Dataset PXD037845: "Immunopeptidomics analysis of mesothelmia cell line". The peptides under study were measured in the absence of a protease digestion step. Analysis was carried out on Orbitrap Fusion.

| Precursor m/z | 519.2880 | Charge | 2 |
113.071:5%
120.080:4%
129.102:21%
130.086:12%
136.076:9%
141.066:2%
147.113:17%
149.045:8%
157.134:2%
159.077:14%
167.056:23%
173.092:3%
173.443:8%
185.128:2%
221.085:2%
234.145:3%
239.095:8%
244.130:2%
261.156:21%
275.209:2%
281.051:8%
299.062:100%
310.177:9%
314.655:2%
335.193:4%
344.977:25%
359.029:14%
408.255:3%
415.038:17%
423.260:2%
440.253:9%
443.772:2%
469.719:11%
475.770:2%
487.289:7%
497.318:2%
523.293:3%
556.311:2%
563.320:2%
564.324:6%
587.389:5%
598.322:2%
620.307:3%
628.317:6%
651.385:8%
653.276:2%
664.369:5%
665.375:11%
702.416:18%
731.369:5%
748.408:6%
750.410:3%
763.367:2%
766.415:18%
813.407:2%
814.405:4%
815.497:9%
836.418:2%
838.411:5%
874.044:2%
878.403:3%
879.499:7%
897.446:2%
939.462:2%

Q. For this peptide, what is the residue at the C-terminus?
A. K, lysine.

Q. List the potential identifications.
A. SAIDKM[Oxidation]TKK (prob. 99%)

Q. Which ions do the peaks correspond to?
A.
129.102 → y1-H2O
130.086 → y1-NH3
141.066 → b2-H2O
147.113 → y1
159.077 → b2
275.209 → y2
408.255 → y7-CH4SO 2+
440.253 → y7 2+
443.772 → y8-CH4SO 2+
475.770 → y8 2+
487.289 → prec-CH4SO 2+
523.293 → y4
587.389 → y5-CH4SO
598.322 → b6-CH4SO
651.385 → y5
702.416 → y6-CH4SO
748.408 → y6-H2O
763.367 → b7
766.415 → y6
815.497 → y7-CH4SO
879.499 → y7

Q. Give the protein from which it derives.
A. Catenin alpha-1 (CTNNA1, P35221), residues 366 to 374.

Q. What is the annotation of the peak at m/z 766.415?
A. The ion at m/z 766.415 is y6, corresponding to the last 6 residues (DKMTKK), charge 1+.